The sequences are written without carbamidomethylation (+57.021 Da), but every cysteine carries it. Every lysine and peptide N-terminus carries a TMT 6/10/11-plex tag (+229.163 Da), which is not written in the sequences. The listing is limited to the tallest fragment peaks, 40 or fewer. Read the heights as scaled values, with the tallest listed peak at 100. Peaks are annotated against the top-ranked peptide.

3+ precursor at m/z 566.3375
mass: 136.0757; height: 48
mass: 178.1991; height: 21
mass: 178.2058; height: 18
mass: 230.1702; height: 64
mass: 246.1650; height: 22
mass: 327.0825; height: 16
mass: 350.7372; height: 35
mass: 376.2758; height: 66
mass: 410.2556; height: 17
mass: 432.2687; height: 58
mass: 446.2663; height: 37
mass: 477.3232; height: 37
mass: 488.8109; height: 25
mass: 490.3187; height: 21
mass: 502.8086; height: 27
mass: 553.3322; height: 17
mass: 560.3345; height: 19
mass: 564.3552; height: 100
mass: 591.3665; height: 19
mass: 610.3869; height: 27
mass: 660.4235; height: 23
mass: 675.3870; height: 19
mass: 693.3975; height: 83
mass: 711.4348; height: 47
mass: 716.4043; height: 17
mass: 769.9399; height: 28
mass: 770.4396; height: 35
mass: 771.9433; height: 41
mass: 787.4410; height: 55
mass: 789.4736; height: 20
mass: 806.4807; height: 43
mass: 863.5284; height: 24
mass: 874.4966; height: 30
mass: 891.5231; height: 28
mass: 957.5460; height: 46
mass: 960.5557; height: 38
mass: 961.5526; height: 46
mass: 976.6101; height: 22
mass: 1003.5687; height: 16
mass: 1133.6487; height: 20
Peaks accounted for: 376.2758: y1 +K | 477.3232: y2 +T | 564.3552: y3 +S | 693.3975: y4 +E | 806.4807: y5 +L | 891.5231: b5 | 446.2663: b5++ | 502.8086: b6++ +L | 1133.6487: b7 +E | 675.3870: y4-H2O | 610.3869: b3-NH3 | 711.4348: b4-NH3 | 874.4966: b5-NH3 | 863.5284: a5 | 560.3345: prec-H2O+++ | 136.0757: imm Y | 230.1702: whole tag
Sequences that fit:
  RIQTYLESTK: 0.99
Precursor error: -1.1 ppm
Intensity explained: 52%
Cleavages seen: 5 of 9
From protein: UMP-CMP kinase (Cmpk1, Q9DBP5)
Protein's organism: Mus musculus

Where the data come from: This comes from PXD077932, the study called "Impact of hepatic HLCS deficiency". The sample comes from Mus musculus. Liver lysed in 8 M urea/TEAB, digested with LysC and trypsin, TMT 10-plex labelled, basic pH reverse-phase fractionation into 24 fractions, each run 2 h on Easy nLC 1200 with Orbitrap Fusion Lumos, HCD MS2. The sample: run type: fraction series; material: liver; genotype: Hlcs floxed; time: 24 h fasted; tmt mix: eGFP-injected control and iCre-injected Hlcs liver knockout; fraction: 9. Enzyme: trypsin. Spectra were recorded on Orbitrap Fusion Lumos using HCD fragmentation.